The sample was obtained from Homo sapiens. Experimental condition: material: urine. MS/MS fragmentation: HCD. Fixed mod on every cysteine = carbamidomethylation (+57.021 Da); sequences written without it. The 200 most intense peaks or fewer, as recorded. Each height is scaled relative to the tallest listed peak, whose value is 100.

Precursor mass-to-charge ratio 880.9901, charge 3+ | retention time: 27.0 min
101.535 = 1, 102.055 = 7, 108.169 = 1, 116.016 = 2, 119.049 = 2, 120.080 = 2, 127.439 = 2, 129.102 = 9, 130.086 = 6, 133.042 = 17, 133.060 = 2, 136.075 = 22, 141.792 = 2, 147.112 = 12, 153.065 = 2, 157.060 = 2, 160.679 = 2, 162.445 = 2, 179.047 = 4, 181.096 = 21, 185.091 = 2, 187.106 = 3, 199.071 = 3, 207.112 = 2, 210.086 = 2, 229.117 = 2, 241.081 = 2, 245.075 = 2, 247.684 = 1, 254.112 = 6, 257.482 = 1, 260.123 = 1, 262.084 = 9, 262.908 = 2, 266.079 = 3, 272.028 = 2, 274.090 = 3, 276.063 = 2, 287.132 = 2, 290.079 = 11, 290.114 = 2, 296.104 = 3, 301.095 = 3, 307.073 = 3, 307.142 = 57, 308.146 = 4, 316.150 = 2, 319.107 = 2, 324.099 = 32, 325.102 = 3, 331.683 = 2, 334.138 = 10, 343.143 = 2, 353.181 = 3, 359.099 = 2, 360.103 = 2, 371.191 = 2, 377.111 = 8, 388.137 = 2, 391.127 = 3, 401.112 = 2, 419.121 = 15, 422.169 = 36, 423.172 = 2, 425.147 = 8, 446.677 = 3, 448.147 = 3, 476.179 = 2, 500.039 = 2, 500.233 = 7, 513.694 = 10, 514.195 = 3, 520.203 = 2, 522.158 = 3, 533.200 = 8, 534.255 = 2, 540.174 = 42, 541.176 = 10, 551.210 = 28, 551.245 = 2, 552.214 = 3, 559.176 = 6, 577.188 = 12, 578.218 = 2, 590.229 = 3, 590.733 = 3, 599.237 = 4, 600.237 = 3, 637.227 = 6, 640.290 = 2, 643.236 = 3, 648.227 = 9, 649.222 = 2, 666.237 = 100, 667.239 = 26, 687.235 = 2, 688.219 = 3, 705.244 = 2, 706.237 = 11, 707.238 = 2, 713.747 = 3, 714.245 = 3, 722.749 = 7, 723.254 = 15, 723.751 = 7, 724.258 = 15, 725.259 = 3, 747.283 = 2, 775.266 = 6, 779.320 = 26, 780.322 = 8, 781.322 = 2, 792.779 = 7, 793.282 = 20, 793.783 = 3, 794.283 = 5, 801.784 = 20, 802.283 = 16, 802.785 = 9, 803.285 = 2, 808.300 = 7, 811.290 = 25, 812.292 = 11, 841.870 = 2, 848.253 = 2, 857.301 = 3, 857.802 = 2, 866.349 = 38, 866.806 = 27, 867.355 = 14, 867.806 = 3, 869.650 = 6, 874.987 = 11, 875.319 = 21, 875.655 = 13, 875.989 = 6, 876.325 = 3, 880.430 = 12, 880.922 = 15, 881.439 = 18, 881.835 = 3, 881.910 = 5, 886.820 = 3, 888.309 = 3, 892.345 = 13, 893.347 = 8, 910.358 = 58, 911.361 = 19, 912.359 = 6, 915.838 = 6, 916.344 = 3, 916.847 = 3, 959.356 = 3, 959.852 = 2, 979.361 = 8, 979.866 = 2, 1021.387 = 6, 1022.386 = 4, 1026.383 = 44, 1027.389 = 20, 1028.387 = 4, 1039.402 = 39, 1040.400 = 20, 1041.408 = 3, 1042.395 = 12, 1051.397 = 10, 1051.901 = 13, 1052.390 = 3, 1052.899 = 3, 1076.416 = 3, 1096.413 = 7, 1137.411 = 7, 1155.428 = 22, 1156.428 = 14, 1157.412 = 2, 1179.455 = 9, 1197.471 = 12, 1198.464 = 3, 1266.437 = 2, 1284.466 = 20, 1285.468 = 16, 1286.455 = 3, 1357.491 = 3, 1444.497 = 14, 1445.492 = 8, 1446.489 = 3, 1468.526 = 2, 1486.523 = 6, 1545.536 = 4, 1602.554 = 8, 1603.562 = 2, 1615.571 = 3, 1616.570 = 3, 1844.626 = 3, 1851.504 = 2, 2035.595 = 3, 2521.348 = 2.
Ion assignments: y1 +K at 147.112; y2 +C at 307.142; y3 +D at 422.169; y4 +E at 551.210; y5 +D at 666.237; y6 +I at 779.320; y7 +S at 866.349; y8 +C at 1026.383; y8++ at 513.694; y9 +E at 1155.428; y9++ at 578.218; y10 +E at 1284.466; y11 +C at 1444.497; y11++ at 722.749; y12 +T at 1545.536; y13 +G at 1602.554; y13++ at 801.784; y15++ +VE at 915.838; y16++ +S at 959.356; y18++ +PS at 1051.397; b2 +YC at 324.099; b3 +T at 425.147; b4 +D at 540.174; b5 +P at 637.227; b6 +S at 724.258; b7 +S at 811.290; b8 +V at 910.358; b9 +E at 1039.402; b10 +G at 1096.413; b11 +T at 1197.471; b12 +C at 1357.491; b14 +EE at 1615.571; y1-H2O at 129.102; y1-NH3 at 130.086; y2-NH3 at 290.114; y4-H2O at 533.200; y5-H2O at 648.227; y9-H2O at 1137.411; y11-H2O++ at 713.747; y13-H2O++ at 792.779; y14-H2O++ at 857.301; y18-H2O++ at 1042.395; b4-H2O at 522.158; b7-H2O at 793.282; b8-H2O at 892.345; b9-H2O at 1021.387; b11-H2O at 1179.455; b13-H2O at 1468.526; b16-H2O at 1844.626; a2 at 296.104; parent-H2O+++ at 874.987; parent-NH3+++ at 875.319; int PS at 185.091; int SV at 187.106; int VE at 229.117; int DE at 245.075; int CT at 262.084; int DC at 276.063; int CE at 290.079; int GTC-H2O at 301.095; int SVE at 316.150; int GTC at 319.107; int CTD-H2O at 359.099; int DED at 360.103; int PSSV at 371.191; int CTD at 377.111; int TCE at 391.127; int CEE-H2O at 401.112; int CEE at 419.121; int EGTC at 448.147; int CSID at 476.179; int PSSVE at 500.233; immonium E at 102.055; immonium C(cam) at 133.042; immonium Y at 136.075; y2 isotope at 308.146; b2 isotope at 325.102; y3 isotope at 423.172; y8++ isotope at 514.195; b4 isotope at 541.176; y4 isotope at 552.214; y5 isotope at 667.239; y11-H2O++ isotope at 714.245; b6 isotope at 725.259; y6 isotope at 780.322; y6 2nd isotope at 781.322; b7-H2O isotope at 794.283; y13++ isotope at 802.283; y13++ 2nd isotope at 802.785; y13++ 3rd isotope at 803.285; b7 isotope at 812.292; y14-H2O++ isotope at 857.802; y7 isotope at 867.355; parent-NH3+++ isotope at 875.655; parent-NH3+++ 2nd isotope at 875.989; parent-NH3+++ 3rd isotope at 876.325; b8-H2O isotope at 893.347; b8 isotope at 911.361; b8 2nd isotope at 912.359; y15++ isotope at 916.344; y15++ 2nd isotope at 916.847; y16++ isotope at 959.852; b9-H2O isotope at 1022.386; y8 isotope at 1027.389; y8 2nd isotope at 1028.387; b9 isotope at 1040.400; b9 2nd isotope at 1041.408; y18++ isotope at 1051.901; y9 isotope at 1156.428; y10 isotope at 1285.468; y11 isotope at 1445.492; y11 2nd isotope at 1446.489; y13 isotope at 1603.562; b14 isotope at 1616.570
Best candidate: YCTDPSSVEGTCEECSIDEDCK - 0.99
Formula: C102H157N27O47S4 | Calculated monoisotopic mass: 2639.9608 Da | Precursor mass error: -4.7 ppm | Matched intensity: 79% | Backbone bonds with an ion: 20 of 21 | Precursor neutral mass: 2639.948 Da | Residues whose order the peaks leave open: Y1-C2